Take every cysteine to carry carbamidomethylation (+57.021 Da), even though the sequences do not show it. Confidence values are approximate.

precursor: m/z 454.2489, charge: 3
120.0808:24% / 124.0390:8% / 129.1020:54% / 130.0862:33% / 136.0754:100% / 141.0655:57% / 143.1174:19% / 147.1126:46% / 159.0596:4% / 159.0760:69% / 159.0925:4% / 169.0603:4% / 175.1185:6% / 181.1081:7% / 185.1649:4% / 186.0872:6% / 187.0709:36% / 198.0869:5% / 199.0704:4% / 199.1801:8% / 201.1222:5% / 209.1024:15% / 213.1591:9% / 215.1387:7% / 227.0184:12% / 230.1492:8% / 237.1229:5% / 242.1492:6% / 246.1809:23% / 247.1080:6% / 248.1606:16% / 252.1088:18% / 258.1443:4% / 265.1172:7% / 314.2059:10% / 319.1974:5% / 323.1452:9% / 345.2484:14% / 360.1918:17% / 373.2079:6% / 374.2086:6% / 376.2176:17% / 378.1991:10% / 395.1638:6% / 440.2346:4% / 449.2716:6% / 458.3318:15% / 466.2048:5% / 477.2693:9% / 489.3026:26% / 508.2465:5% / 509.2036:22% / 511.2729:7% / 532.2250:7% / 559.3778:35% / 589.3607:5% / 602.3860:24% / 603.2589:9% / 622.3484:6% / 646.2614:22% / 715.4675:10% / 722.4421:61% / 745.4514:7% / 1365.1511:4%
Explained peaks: 129.1020 = y1-H2O | 130.0862 = y1-NH3 | 147.1126 = y1 | 230.1492 = y2-H2O | 242.1492 = int. LGA | 248.1606 = y2 | 252.1088 = b2 | 319.1974 = y3 | 323.1452 = b3 | 376.2176 = y4 | 395.1638 = int. HAGE | 489.3026 = y5 | 509.2036 = b5 | 602.3860 = y6 | 646.2614 = b6 | 715.4675 = y7
Putative IDs: {"(carb)-AHAGEHLLLGATK": "80%", "other": "20%"}
Observed mass: 1359.725 Da

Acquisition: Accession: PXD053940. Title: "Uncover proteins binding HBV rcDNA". The analysed material came from Homo sapiens. Host proteins taking part in repair of hepatitis B virus relaxed circular DNA into cccDNA were sought with an in vitro repair system. Streptavidin beads carrying biotinylated HBV rcDNA, or beads without rcDNA as control, were incubated with HepG2-NTCP-K7 cell extract, and the bound proteins were identified by mass spectrometry. Conditions of this sample: strain: HepG2-NTCP-K7; material: cell extract; time: 5 min; extract: streptavidin bead pull-down, urea elution. Digestion: trypsin. MS/MS on Orbitrap Exploris 480, fragmentation by HCD.